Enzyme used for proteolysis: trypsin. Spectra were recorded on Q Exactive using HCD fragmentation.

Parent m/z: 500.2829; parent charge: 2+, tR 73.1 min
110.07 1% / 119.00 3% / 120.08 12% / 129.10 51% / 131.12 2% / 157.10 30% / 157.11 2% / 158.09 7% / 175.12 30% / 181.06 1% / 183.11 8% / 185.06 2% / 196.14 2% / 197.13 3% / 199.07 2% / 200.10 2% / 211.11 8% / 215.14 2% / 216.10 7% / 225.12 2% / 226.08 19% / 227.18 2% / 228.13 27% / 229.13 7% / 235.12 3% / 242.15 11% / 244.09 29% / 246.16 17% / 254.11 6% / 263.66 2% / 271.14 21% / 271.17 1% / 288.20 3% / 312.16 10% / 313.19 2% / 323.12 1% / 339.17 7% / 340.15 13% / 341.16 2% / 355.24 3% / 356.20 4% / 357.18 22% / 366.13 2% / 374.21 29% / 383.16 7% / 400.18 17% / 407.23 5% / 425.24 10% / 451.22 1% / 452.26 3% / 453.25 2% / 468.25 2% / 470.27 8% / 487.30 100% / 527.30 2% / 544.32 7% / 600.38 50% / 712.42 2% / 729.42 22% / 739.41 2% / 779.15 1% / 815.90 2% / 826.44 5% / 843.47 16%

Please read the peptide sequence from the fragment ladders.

Since the precursor at m/z 500.2829 has charge 2+, its neutral mass is 998.551 Da.

Reading the y ions from the C-terminus, with water plus a proton (19.018) as the start:
y1 175.12: +156.10 = R
y2 246.16: +71.04 = A
y3 374.21: +128.05 = Q
y4 487.30: +113.09 = L/I
y5 600.38: +113.08 = L/I
y6 729.42: +129.04 = E
y7 843.47: +114.05 = N
Final y -> MH+: 156.09 = a gap (could be R, or G + V, in either order)

b series, N-terminal residue first, counted from a proton (1.007):
b? 157.10: +156.09 = a gap (could be R, or G + V, in either order)
b? 271.14: +114.04 = N
b? 400.18: +129.04 = E

From these steps alone: [156.09 Da]NELLQAR. Read L as L or I.

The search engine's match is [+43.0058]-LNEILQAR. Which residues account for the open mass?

Gap 156.09 -> [+43.0058]-L (156.090)
Its calculated mass is 998.551 Da, and the precursor gives 998.551.

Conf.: high, 85%
Annotated peaks:
* 129.10 = a1
* 157.10 = b1
* 157.11 = y1-H2O
* 158.09 = y1-NH3
* 175.12 = y1
* 200.10 = internal QA
* 216.10 = internal NE-CO
* 226.08 = internal NE-H2O
* 227.18 = internal IL
* 229.13 = y2-NH3
* 242.15 = internal LQ
* 244.09 = internal NE
* 246.16 = y2
* 254.11 = b2-NH3
* 271.14 = b2
* 313.19 = internal LQA
* 355.24 = internal ILQ
* 356.20 = y3-H2O
* 357.18 = internal NEI
* 374.21 = y3
* 383.16 = b3-NH3
* 400.18 = b3
* 470.27 = y4-NH3
* 487.30 = y4
* 600.38 = y5
* 729.42 = y6
* 826.44 = y7-NH3
* 843.47 = y7